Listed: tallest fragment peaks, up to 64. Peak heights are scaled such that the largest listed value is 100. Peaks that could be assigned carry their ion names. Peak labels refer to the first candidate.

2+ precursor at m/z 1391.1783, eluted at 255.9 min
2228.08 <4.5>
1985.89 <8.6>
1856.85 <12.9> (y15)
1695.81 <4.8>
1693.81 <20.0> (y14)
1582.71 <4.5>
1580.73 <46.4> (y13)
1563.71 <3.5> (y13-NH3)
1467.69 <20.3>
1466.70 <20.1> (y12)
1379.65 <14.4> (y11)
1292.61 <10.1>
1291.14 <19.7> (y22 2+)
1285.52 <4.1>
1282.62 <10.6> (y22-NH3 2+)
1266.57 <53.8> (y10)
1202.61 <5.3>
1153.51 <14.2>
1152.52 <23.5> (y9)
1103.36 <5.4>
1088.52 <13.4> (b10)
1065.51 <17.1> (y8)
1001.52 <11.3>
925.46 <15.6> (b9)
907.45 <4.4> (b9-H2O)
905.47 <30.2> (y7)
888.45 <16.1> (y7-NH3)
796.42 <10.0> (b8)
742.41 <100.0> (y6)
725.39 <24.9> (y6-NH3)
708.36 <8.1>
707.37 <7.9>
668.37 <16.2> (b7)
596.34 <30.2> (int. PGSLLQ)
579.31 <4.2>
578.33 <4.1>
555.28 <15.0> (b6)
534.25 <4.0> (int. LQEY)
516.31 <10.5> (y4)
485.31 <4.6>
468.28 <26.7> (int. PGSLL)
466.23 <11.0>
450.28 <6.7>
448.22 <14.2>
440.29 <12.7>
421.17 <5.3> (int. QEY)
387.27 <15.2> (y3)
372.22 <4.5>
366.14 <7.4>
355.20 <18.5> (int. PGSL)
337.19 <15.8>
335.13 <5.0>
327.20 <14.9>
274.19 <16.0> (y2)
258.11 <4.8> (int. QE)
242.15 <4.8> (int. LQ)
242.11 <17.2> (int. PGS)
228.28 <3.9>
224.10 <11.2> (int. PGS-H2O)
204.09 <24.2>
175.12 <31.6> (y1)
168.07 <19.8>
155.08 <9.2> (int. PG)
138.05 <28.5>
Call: AEPGSLLQEYINSINSC[Carbamidomethyl]YPEEIVR
Assignment confidence: very high
Other candidates: -
PTMs: carbamidomethylation on C17
Monoisotopic mass: 2780.3327 Da
Error: +3.4 ppm
Share of listed intensity explained: 70%
Protein: Sperm-associated antigen 6 (SPAG6, O75602)
Protein positions: 464-487
Measured neutral mass: 2780.342 Da
Stretches of unproven order: A1-E2, P3-L6, P19-E20

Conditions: The sample was obtained from Homo sapiens. The digestion used trypsin. Ion dissociation was performed by HCD.